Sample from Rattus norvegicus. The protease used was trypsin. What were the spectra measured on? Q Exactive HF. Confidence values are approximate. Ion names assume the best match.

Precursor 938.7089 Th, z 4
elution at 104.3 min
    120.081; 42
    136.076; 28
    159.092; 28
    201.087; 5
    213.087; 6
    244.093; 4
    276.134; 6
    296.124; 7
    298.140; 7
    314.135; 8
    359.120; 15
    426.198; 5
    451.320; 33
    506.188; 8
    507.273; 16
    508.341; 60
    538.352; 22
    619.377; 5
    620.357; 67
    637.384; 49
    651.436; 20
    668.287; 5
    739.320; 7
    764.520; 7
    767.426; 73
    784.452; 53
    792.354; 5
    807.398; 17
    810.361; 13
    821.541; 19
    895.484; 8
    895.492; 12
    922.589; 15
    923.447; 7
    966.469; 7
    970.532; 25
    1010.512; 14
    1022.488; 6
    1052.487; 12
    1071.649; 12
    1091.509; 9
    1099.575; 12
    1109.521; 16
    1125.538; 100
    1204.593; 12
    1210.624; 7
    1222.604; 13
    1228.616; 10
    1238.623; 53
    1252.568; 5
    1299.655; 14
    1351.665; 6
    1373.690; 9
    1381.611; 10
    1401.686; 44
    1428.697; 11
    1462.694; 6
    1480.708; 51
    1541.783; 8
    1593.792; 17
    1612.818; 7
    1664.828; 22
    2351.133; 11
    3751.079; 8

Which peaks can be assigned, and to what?
120.08: imm. F, 136.08: imm. Y, 159.09: imm. W, 201.09: int(EA), 213.09: int(PD), 244.09: int(QD), 276.13: int(FQ), 296.12: int(PDT-H2O), 298.14: int(PEA), 314.14: int(PDT), 359.12: int(QDD), 451.32: y1, 506.19: int(FQDD), 507.27: b2, 508.34: y2, 619.38: y3-H2O, 620.36: b3, 637.38: y3, 767.43: b4, 784.45: y4, 895.48: b5, 970.53: y5, 1010.51: b6, 1099.58: y6, 1125.54: b7, 1210.62: a8, 1228.62: y7, 1238.62: b8, 1299.66: y8, 1373.69: a9, 1401.69: b9, 1428.70: y9, 1541.78: y10, 1612.82: y11, 2351.13: y19

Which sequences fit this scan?
[TMTpro]-SDLFQDDLYPDTAGPEAALEAEEWFEGK[TMTpro] (confident, 99%)

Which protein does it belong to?
Coronin (Coro1c, A6J220), residues 354 to 381.

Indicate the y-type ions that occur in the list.
y1, y2, y3, y4, y5, y6, y7, y8, y9, y10, y11 and y19.

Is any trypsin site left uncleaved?
None.